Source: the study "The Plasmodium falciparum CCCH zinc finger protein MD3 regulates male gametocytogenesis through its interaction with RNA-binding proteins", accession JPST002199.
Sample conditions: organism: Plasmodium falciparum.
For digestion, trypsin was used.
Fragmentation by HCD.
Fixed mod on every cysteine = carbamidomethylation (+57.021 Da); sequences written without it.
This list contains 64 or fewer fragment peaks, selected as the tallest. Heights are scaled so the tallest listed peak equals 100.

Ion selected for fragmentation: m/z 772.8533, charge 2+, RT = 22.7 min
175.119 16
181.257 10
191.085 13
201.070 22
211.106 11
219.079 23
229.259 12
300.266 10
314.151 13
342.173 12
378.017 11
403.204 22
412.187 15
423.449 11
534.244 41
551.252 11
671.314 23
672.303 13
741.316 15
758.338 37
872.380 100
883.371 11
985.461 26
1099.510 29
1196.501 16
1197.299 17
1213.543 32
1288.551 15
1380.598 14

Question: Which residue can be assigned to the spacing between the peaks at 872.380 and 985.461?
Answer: Between the peaks lies a gap of 113.081, matching leucine or isoleucine (L/I), for which the residue mass is 113.084.

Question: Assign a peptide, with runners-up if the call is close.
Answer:
#1 MSLNNINSHMNNR (confidence 99%)

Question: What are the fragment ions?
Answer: y1 = 175.119 | y3 = 403.204 | y4 = 534.244 | y5 = 671.314 | y6 = 758.338 | y7 = 872.380 | y8 = 985.461 | y9 = 1099.510 | y10 = 1213.543 | b2 = 219.079 | y6-NH3 = 741.316 | y10-NH3 = 1196.501 | b2-H2O = 201.070 | b3-H2O = 314.151 | a2 = 191.085

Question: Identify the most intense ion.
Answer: m/z: 872.380 | Ion: y7 | Description: the last 7 residues (NSHMNNR), charge 1+

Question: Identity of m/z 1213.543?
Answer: At m/z 1213.543: y10, corresponding to the last 10 residues (NNINSHMNNR), charge 1+.